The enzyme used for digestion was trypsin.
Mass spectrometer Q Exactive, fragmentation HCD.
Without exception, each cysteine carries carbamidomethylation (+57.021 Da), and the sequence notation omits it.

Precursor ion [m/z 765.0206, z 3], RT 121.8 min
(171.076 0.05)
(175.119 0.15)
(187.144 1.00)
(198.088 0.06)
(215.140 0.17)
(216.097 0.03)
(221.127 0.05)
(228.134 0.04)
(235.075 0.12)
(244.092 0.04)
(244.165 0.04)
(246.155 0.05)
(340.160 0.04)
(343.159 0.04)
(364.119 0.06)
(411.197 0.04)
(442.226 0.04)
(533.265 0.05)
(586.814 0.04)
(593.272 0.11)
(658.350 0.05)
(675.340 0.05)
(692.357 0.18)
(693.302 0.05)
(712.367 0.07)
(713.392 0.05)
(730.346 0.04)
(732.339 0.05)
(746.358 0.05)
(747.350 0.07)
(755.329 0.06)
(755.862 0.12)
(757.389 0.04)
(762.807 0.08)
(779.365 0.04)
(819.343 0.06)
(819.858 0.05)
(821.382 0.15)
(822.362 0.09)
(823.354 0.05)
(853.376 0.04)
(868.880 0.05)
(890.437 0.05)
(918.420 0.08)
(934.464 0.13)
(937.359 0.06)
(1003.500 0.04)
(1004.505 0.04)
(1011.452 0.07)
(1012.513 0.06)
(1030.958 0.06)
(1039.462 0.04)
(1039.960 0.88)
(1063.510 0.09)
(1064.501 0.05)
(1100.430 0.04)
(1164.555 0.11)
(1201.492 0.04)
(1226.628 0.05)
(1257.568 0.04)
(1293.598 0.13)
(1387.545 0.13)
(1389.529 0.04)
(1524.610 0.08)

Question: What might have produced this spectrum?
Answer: TIGGEVVLHGETYDECSAEAR (secure)

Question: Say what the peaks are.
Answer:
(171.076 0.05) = ?
(175.119 0.15) = y1
(187.144 1.00) = a2
(198.088 0.06) = ?
(215.140 0.17) = b2
(216.097 0.03) = ?
(221.127 0.05) = ?
(228.134 0.04) = IGG internal
(235.075 0.12) = ?
(244.092 0.04) = GGE internal
(244.165 0.04) = a3
(246.155 0.05) = y2
(340.160 0.04) = ?
(343.159 0.04) = GGEV internal
(364.119 0.06) = ?
(411.197 0.04) = ?
(442.226 0.04) = ?
(533.265 0.05) = y5
(586.814 0.04) = ?
(593.272 0.11) = ?
(658.350 0.05) = ?
(675.340 0.05) = ?
(692.357 0.18) = ?
(693.302 0.05) = y6
(712.367 0.07) = ?
(713.392 0.05) = ?
(730.346 0.04) = ?
(732.339 0.05) = ?
(746.358 0.05) = ?
(747.350 0.07) = ?
(755.329 0.06) = ?
(755.862 0.12) = ?
(757.389 0.04) = ?
(762.807 0.08) = y13++
(779.365 0.04) = ?
(819.343 0.06) = y14++
(819.858 0.05) = ?
(821.382 0.15) = ?
(822.362 0.09) = ?
(823.354 0.05) = ?
(853.376 0.04) = ?
(868.880 0.05) = y15++
(890.437 0.05) = ?
(918.420 0.08) = y16++
(934.464 0.13) = ?
(937.359 0.06) = y8
(1003.500 0.04) = ?
(1004.505 0.04) = ?
(1011.452 0.07) = y18++
(1012.513 0.06) = ?
(1030.958 0.06) = y19-H2O++
(1039.462 0.04) = ?
(1039.960 0.88) = y19++
(1063.510 0.09) = ?
(1064.501 0.05) = ?
(1100.430 0.04) = y9
(1164.555 0.11) = ?
(1201.492 0.04) = y10
(1226.628 0.05) = ?
(1257.568 0.04) = ?
(1293.598 0.13) = ?
(1387.545 0.13) = y12
(1389.529 0.04) = ?
(1524.610 0.08) = y13

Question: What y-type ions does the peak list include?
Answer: y1, y2, y5, y6, y8, y9, y10, y12, y13, y14, y15, y16, y18 and y19.